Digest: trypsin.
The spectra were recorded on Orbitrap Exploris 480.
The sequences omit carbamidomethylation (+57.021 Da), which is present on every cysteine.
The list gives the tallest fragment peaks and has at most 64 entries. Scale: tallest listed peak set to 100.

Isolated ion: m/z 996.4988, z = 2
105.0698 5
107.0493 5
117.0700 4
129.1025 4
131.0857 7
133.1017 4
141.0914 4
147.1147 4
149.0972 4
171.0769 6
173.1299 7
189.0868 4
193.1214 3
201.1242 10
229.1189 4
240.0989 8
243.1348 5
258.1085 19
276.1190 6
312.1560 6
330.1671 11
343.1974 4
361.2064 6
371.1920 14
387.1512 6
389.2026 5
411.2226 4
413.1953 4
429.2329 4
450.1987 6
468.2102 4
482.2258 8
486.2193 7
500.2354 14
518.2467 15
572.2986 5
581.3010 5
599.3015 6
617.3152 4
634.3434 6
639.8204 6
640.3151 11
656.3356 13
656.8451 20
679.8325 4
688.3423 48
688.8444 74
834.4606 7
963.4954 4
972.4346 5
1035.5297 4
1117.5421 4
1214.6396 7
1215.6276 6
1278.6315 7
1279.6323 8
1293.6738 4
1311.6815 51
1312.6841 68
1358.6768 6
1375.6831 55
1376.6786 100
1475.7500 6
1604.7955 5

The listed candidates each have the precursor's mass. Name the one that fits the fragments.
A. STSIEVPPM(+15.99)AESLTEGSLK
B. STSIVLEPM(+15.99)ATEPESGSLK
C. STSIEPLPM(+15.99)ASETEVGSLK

STSIEVPPM(+15.99)AESLTEGSLK, choice A. Per candidate, the matched b and y ions number 14 for A, 4 for B and 5 for C.

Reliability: 99%
Peak identities:
ion	m/z
y1-H2O	129.1025
y1	147.1147
b2-H2O	171.0769
b2	189.0868
b3-H2O	258.1085
b3	276.1190
internal SIE-H2O	312.1560
internal SIE	330.1671
a4	361.2064
b4-H2O	371.1920
b4	389.2026
internal SIEV	429.2329
b5-H2O	500.2354
b5	518.2467
b6-H2O	599.3015
b6	617.3152
y6	634.3434
y12 2+	639.8204
y13-NH3 2+	679.8325
y13 2+	688.3423
y13 2+ isotope	688.8444
y8	834.4606
y9	963.4954
y12	1278.6315
y12 isotope	1279.6323
y13-CH4SO	1311.6815
y13-CH4SO isotope	1312.6841
b13	1358.6768
y13	1375.6831